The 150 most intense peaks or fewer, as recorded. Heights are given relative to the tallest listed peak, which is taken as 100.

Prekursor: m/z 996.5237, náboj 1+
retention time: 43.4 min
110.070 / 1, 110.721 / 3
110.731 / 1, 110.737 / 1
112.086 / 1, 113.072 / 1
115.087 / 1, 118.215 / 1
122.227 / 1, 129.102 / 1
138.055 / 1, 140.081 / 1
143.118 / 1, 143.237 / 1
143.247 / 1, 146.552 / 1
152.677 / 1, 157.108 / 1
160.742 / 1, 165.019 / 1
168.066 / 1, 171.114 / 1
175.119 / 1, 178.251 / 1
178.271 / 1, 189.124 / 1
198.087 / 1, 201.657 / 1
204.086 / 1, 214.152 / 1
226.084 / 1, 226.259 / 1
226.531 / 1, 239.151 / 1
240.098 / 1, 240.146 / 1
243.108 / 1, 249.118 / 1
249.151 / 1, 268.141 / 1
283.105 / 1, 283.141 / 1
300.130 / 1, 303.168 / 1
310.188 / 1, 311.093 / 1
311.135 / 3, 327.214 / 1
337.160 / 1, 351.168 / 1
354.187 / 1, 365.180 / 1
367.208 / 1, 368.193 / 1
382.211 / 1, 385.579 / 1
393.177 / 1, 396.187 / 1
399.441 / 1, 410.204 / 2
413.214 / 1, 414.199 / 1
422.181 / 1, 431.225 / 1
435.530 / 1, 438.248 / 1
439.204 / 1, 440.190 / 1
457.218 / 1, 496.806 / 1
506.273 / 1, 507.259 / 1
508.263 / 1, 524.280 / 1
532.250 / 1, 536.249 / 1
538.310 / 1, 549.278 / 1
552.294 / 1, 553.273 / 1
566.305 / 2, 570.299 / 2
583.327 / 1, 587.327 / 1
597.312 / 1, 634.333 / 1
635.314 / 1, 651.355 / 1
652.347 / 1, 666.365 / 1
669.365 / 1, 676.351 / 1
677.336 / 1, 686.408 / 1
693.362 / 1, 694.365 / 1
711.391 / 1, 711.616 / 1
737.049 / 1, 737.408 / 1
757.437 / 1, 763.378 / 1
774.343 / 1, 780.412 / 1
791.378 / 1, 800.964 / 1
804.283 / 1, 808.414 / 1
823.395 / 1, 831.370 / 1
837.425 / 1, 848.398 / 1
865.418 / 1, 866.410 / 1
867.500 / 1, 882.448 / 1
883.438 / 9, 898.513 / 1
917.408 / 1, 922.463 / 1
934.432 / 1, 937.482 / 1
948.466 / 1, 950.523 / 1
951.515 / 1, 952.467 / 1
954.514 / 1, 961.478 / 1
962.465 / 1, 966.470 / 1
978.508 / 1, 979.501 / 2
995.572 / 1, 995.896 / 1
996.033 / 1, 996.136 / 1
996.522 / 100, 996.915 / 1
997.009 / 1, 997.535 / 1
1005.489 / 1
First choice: [Gln->pyro-Glu]-QQAVRQNGL
Conf.: very strong, 99%
Modifications: cyclisation to pyroglutamate on the N-terminus | Molecular formula: C41H69N15O14 | Theoretical neutral mass: 995.5148 Da | Error: +1.6 ppm | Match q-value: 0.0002 | Species: Homo sapiens | Stretches of unproven order: Q1-Q2
Matched peaks: {"189.124": "y(2)", "303.168": "y(3)", "431.225": "y(4)", "587.327": "y(5)", "757.437": "y(7)", "240.098": "b(2)", "311.135": "b(3)", "410.204": "b(4)", "566.305": "b(5)", "694.365": "b(6)", "808.414": "b(7)", "865.418": "b(8)", "171.114": "y(2)-H2O", "413.214": "y(4)-H2O", "414.199": "y(4)-NH3", "570.299": "y(5)-NH3", "669.365": "y(6)-NH3", "393.177": "b(4)-NH3", "549.278": "b(5)-NH3", "676.351": "b(6)-H2O", "677.336": "b(6)-NH3", "791.378": "b(7)-NH3", "848.398": "b(8)-NH3", "283.141": "a(3)", "382.211": "a(4)", "538.310": "a(5)", "666.365": "a(6)", "780.412": "a(7)", "978.508": "p-H2O", "979.501": "p-NH3", "996.522": "p", "300.130": "QNG internal", "327.214": "AVR internal", "112.086": "R-NH3 immonium"}

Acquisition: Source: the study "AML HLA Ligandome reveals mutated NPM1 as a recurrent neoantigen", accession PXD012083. The origin of the sample is Homo sapiens. Sample details: clinical group: acute myeloid leukemia; extract: HLA-bound peptides (immunoprecipitation). Take into account that no protease digestion was applied to these peptides. Precursor fragmentation: HCD.